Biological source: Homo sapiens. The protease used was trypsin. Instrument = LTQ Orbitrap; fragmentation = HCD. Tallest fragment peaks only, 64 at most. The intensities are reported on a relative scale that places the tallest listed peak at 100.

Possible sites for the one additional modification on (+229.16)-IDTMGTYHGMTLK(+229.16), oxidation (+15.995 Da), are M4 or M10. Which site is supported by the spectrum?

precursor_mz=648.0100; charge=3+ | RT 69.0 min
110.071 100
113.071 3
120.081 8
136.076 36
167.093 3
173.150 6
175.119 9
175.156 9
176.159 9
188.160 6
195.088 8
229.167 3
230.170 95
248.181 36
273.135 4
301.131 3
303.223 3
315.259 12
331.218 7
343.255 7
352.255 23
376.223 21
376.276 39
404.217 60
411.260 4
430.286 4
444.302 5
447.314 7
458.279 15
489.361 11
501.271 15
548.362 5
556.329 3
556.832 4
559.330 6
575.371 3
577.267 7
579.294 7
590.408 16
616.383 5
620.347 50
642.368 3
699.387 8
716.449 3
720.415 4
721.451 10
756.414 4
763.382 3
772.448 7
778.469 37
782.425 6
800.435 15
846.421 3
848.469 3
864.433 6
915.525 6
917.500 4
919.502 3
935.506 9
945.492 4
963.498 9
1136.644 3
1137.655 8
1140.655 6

Localized to M4: (+229.16)-IDTM(+15.99)GTYHGMTLK(+229.16). A fit to y4 at 721.451, y5 at 778.469 and y6 at 915.525 is obtained with M4 and not with M10.

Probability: 0.99
Peaks accounted for:
110.071 → H immonium
230.170 → tag ion
376.276 → y1
778.469 → y5
136.076 → Y immonium
590.408 → y3
458.279 → b2
800.435 → b6-CH4SO
315.259 → a1
489.361 → y2
721.451 → y4
963.498 → b7-CH4SO
699.387 → b5-CH4SO
343.255 → b1
559.330 → b3
915.525 → y6
864.433 → b6
430.286 → a2
642.368 → b4-CH4SO
763.382 → b5
846.421 → b6-H2O